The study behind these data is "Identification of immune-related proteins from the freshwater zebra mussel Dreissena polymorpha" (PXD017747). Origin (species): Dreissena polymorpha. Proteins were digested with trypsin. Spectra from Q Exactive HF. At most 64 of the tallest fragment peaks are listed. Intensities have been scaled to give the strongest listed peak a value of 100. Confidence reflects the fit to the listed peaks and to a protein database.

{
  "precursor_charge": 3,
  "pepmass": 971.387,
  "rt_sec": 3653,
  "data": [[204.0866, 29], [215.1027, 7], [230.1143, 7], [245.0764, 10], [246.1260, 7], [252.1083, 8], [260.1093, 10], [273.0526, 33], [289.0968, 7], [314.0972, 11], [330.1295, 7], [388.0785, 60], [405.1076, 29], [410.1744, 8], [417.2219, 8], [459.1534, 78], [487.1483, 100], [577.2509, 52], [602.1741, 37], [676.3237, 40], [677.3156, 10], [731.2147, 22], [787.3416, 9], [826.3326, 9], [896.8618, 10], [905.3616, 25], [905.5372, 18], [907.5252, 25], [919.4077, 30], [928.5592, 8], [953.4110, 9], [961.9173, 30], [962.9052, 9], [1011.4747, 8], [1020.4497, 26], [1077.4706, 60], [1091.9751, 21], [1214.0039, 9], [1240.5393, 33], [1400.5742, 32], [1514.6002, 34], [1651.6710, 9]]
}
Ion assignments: {"417.2219": "y3 +QNR", "577.2509": "y4 +C(cam)", "676.3237": "y5 +V", "919.4077": "y7 +NE", "1020.4497": "y8 +T", "1077.4706": "y9 +G", "1240.5393": "y10 +Y", "1400.5742": "y11 +C(cam)", "1514.6002": "y12 +N", "1651.6710": "y13 +H", "826.3326": "y13^2", "905.3616": "y15^2 +GT", "961.9173": "y16^2 +I", "273.0526": "b2 +C(pyrocam)E", "388.0785": "b3 +D", "487.1483": "b4 +V", "602.1741": "b5 +D", "731.2147": "b6 +E", "787.3416": "y6-18", "896.8618": "y15-17^2", "953.4110": "y16-17^2", "459.1534": "a4", "215.1027": "DV internal", "245.0764": "ED internal", "252.1083": "HN internal", "289.0968": "C(cam)Q internal", "330.1295": "DVD internal", "405.1076": "DEC(cam) internal", "410.1744": "GTHN internal"}
Interpretation: C(pyrocam)EDVDEC(cam)VIGTHNC(cam)YGTNEVC(cam)QNR
Assignment confidence: 75%
Other possibilities: n/a
Neutral mass: 2911.139 Da